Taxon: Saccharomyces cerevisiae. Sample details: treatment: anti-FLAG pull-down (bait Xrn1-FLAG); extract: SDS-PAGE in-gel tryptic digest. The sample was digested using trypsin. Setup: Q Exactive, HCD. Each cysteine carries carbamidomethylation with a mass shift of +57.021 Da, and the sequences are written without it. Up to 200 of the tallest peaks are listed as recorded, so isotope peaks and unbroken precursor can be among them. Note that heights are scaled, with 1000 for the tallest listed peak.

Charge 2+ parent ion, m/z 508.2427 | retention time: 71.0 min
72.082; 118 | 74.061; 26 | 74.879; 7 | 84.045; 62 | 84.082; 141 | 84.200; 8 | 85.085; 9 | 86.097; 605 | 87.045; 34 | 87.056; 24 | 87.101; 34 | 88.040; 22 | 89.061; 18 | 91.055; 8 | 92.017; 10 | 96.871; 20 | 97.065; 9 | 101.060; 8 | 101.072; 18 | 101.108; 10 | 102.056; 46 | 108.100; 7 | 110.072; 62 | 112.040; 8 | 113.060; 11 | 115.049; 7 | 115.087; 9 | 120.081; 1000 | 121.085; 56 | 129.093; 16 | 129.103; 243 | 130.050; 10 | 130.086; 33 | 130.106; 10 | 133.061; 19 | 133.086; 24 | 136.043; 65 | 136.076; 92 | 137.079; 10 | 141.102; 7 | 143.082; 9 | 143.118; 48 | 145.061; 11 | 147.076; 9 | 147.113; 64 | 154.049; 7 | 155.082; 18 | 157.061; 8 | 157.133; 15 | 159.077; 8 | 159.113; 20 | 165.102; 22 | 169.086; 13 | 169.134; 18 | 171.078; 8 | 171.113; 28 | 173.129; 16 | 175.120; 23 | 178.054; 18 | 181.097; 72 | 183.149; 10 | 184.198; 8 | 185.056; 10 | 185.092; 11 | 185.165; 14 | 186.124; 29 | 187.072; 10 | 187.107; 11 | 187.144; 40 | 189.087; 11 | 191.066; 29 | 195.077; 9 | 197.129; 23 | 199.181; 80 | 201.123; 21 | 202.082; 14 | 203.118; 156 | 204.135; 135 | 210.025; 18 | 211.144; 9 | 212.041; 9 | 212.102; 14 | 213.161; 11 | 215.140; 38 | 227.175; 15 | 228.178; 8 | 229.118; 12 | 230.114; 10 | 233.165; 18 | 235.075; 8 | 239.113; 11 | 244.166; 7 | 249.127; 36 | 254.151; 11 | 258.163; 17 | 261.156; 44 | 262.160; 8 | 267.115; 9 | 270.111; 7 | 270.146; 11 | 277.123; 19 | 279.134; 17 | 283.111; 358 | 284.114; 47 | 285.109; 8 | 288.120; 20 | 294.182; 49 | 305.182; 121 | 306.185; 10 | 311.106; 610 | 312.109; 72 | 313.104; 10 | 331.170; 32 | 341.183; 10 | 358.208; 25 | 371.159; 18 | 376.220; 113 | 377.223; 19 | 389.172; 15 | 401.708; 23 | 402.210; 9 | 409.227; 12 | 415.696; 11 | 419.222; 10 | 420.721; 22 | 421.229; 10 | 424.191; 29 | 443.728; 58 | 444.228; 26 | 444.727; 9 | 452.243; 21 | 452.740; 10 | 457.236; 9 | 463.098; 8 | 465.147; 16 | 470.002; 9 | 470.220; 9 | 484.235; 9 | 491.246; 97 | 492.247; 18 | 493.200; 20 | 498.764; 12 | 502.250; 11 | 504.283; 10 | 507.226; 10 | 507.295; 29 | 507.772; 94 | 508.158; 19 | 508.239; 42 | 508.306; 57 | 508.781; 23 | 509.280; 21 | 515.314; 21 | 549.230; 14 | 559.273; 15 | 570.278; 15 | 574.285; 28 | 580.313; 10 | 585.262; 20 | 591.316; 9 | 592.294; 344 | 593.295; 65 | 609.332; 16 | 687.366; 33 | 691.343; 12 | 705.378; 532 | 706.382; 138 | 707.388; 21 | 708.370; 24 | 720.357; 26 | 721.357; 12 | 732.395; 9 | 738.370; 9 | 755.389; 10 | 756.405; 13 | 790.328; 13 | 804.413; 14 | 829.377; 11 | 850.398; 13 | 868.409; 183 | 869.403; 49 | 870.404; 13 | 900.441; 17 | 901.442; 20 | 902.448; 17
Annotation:
imm(T): 74.061
imm(K-NH3): 84.082
imm(K-NH3) 13C: 85.085
imm(L/I): 86.097
imm(L/I) 13C: 87.101
imm(D): 88.040
imm(K): 101.108
imm(F): 120.081
imm(F) 13C: 121.085
y1-H2O: 129.103
y1-NH3: 130.086
y1-H2O 13C: 130.106
y1: 147.113
internal TG: 159.077
y2-H2O: 186.124
internal DA: 187.072
y2-NH3: 187.107
internal IT-CO: 187.144
internal IT-H2O: 197.129
y2: 204.135
internal ATG-H2O: 212.102
internal IT: 215.140
internal ATG: 230.114
internal M[+31.9898]I-CO: 249.127
internal TDA-H2O: 270.111
internal M[+31.9898]I: 277.123
a2: 283.111
a2 13C: 284.114
internal TDA: 288.120
y3: 305.182
y3 13C: 306.185
b2: 311.106
b2 13C: 312.109
y4-H2O: 358.208
y4: 376.220
y4 13C: 377.223
b3: 424.191
y5: 491.246
y5 13C: 492.247
internal M[+31.9898]ITD: 493.200
parent++: 508.239
y6-H2O: 574.285
y6: 592.294
y6 13C: 593.295
y7-H2O: 687.366
y7: 705.378
y7 13C: 706.382
y7 13C2: 707.388
y8-H2O: 850.398
y8: 868.409
Rank 1: FM[+31.9898]ITDATGK (confidence 90%)
Theoretical neutral mass: 1014.4692 Da | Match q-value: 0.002 | Organism: Saccharomyces cerevisiae | Measured neutral mass: 1014.471 Da